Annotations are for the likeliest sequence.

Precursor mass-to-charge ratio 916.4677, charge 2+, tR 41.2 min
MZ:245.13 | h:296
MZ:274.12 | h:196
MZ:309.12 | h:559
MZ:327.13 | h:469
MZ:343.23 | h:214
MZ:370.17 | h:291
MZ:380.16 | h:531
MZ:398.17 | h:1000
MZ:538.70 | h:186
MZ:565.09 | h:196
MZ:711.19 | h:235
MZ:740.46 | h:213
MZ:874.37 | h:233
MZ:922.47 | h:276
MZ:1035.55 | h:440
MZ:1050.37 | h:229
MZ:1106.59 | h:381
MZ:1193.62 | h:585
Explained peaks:
* 922.47 = y(7)
* 1035.55 = y(8) +I
* 1106.59 = y(9) +A
* 1193.62 = y(10) +S
* 327.13 = b(3) +[-17.0265]-QQS
* 398.17 = b(4) +A
* 309.12 = b(3)-18
* 380.16 = b(4)-18
* 370.17 = a(4)
Possible peptides:
- [-17.0265]-QQSALQSAIQAYQKER | 90%
PTMs: cyclisation to pyroglutamate on the N-terminus
Elemental formula: C78H126N24O27
Precursor error: -0.9 ppm
Backbone bonds with an ion: 6 of 15
Source protein: Outer membrane protein OmpH (ompH, Q8KFR8)
Location: 83-98
Stretches of unproven order: Q1-S3, L5-Q6, Q10-R16

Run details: Organism(s): Chlorobaculum tepidum TLS. Conditions of this sample: material: extracellular sulfur globules; time: 20 hours post incubation. The proteins had been digested by trypsin. The data were collected using HCD fragmentation.